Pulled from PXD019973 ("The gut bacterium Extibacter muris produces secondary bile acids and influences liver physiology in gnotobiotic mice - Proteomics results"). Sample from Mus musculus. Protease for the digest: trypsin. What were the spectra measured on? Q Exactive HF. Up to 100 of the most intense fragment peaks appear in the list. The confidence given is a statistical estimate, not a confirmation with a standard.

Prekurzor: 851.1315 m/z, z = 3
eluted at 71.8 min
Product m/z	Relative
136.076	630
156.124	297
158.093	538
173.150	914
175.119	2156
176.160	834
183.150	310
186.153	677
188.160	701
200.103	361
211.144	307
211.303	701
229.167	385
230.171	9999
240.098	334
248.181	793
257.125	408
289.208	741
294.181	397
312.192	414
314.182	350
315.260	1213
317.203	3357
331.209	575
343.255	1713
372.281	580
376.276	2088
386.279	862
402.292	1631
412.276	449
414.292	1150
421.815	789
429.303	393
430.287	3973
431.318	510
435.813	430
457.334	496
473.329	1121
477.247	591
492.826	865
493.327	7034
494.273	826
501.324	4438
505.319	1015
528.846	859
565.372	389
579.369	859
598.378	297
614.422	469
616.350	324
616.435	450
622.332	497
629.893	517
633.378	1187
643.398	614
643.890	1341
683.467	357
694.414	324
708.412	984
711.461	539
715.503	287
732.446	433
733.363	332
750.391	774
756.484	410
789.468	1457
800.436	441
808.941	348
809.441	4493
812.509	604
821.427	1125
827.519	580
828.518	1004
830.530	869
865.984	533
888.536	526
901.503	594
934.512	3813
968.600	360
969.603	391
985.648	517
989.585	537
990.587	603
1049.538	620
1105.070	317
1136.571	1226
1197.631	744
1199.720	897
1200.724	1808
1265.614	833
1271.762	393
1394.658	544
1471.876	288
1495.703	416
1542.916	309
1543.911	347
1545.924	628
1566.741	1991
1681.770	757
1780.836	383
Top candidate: [TMT6plex]-LAK[TMT6plex]VDATEESDLAQQYGVR
Posterior probability: 0.99
Calculated mass: 2550.3695 Da
Error: +1.2 ppm
Species: Mus musculus
Observed mass: 2550.373 Da
Ions assigned: imm Y (136.076), y1-NH3+ (158.093), y1+ (175.119), internal AQ (200.103), tag ion (230.171), internal QQ (257.125), y3-NH3+ (314.182), a1+ (315.260), y3+ (331.209), b1+ (343.255), b3++ (386.279), b2+ (414.292), internal AK[TMT6plex] (429.303), b4++ (435.813), internal K[TMT6plex]V (457.334), y4-NH3+ (477.247), b5++ (493.327), y4+ (494.273), b6++ (528.846), b7++ (579.369), y5+ (622.332), internal AK[TMT6plex]VD (643.398), b8++ (643.890), b9++ (708.412), y6-NH3+ (733.363), y6+ (750.391), b11-H2O++ (800.436), b11++ (809.441), y7+ (821.427), b12++ (865.984), b13++ (901.503), y8+ (934.512), b5+ (985.648), y9+ (1049.538), y18++ (1105.070), y10+ (1136.571), y11+ (1265.614), y12+ (1394.658), y13+ (1495.703), y14+ (1566.741), y15+ (1681.770), y16+ (1780.836)